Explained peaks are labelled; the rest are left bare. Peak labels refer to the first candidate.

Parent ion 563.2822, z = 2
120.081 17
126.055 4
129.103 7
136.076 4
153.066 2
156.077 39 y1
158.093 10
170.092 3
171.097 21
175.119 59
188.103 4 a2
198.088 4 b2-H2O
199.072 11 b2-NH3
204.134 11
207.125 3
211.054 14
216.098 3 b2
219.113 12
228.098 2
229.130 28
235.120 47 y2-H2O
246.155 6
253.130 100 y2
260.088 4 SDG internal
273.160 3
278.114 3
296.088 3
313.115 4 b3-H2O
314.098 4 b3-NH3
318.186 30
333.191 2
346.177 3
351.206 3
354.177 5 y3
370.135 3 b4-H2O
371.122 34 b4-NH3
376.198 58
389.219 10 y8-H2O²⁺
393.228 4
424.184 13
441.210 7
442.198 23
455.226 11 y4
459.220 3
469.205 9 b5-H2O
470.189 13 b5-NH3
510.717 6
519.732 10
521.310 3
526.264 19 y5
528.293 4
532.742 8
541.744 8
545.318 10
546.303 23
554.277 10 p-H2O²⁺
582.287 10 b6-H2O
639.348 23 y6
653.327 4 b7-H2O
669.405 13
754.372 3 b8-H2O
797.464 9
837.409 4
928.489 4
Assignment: QSDGVLATTPH
Chance of being right: 99%
Mods: none | Precursor mass error: +3.2 ppm | Share of listed intensity explained: 45% | Bonds covered: 7 of 10 | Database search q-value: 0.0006 | Protein match: Glycosyl transferase WboA (wboA, Q57DE6) | Location: 165-175 | Taxon: Brucella abortus | Neutral mass: 1124.550 Da

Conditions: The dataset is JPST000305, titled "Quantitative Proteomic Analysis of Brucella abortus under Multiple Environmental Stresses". Species: Brucella abortus. Sample details: strain: 104-M; material: cells. The enzyme used for digestion was trypsin. Note that the instrument was Q Exactive.